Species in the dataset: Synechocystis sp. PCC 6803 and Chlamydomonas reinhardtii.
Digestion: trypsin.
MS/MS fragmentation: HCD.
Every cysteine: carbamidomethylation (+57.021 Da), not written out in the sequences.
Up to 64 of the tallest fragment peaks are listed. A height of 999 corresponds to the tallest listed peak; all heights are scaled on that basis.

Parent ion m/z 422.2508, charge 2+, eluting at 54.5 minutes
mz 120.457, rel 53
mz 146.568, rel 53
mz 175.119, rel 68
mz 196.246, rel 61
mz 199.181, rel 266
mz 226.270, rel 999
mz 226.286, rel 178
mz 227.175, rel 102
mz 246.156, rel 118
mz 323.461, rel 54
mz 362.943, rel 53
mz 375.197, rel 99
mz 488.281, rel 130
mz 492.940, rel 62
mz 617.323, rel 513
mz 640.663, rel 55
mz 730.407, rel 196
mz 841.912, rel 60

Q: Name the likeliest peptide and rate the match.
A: LLELEAR 0.99

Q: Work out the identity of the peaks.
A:
175.119 y(1)
199.181 a(2)
227.175 b(2)
246.156 y(2)
375.197 y(3)
488.281 y(4)
617.323 y(5)
730.407 y(6)